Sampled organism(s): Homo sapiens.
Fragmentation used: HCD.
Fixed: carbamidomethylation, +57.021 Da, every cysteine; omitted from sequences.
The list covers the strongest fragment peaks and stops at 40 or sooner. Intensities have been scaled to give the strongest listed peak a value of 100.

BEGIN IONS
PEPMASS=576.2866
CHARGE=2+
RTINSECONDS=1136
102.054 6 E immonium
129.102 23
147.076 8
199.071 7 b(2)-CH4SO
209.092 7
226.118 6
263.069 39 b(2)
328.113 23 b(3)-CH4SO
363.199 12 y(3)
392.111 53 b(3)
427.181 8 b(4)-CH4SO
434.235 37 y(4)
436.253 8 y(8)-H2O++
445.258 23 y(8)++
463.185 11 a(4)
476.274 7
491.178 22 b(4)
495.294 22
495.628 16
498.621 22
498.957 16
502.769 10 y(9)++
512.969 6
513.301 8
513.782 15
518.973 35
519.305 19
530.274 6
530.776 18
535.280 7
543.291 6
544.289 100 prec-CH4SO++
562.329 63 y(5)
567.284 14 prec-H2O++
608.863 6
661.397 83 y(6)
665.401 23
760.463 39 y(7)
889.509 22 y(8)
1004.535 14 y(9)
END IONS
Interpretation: M(ox)DEVVKATSR, 99%
Mods: oxidation on M1; Theoretical neutral mass: 1150.5652 Da; Error: -5.7 ppm; Cleavages seen: 7 of 9; Protein: Phosphoglycerate kinase 1 (PGK1, P00558); Position in protein: 356-365; Order not fixed by the main ion series: T8-R10